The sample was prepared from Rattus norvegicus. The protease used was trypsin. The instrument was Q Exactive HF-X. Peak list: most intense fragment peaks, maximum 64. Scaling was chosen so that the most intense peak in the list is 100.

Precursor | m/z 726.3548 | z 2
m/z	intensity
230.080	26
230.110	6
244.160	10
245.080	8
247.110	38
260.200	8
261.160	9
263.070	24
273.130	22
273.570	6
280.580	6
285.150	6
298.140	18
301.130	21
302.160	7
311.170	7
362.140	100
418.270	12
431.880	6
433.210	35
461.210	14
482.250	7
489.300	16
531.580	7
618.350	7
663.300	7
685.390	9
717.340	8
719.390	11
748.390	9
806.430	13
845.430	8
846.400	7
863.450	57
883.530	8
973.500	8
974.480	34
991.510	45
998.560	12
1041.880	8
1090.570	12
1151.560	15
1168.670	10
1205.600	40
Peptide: VM(+15.99)DVQGSTEASAIK
Confidence in the match: secure, 99%
Modified residues: oxidation on M2 | Elemental formula: C59H102N16O24S | Cleavages seen: 10 of 13 | Source protein: Protein disulfide-isomerase A4 (Pdia4, P38659) | Precursor neutral mass: 1450.695 Da | Cleavage: one end was not made by the enzyme
Assignments:
b2	247.11
y2	260.20
int M(+15.99)D	263.07
b3-CH4SO	298.14
b3	362.14
y4	418.27
a4	433.21
b4	461.21
y5	489.30
y6	618.35
parent-H2O++	717.34
y7	719.39
y8	806.43
y9-H2O	845.43
y9	863.45
y10-H2O	973.50
y10-NH3	974.48
y10	991.51
y11	1090.57
y12	1205.60